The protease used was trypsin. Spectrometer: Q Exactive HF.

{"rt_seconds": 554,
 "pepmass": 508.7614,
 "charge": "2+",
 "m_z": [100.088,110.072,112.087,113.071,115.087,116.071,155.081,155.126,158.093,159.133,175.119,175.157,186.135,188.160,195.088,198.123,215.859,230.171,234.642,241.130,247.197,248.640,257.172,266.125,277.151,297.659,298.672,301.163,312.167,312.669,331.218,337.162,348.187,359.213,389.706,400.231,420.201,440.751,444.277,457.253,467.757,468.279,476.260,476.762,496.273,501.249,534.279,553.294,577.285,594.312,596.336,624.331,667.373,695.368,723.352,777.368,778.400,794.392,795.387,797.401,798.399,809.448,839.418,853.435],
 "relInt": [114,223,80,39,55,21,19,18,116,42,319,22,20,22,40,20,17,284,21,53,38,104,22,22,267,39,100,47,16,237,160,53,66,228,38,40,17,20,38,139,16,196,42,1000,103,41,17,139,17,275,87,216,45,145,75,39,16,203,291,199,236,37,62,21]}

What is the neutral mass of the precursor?
Computed: 1015.508 Da. Method: (m/z − 1.00728) × 2.

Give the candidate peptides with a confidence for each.
[TMT6plex]-EHGAAM[Oxidation]R (prob. 98%)

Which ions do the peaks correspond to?
110.072 Imm-H, 112.087 Imm-R-17, 158.093 y1-17, 175.119 y1, 230.171 intact tag, 266.125 int(HGA), 312.669 b4^2+, 331.218 a1, 337.162 int(HGAA), 348.187 b5^2+, 359.213 b1, 400.231 y4-64, 457.253 y5-64, 468.279 a2, 476.762 prec-64^2+, 496.273 b2, 553.294 b3, 594.312 y6-64, 596.336 a4, 624.331 b4, 667.373 a5, 695.368 b5, 778.400 b6-64

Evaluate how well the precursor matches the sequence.
The m/z calculates to 508.7609, so the error is +1.0 ppm.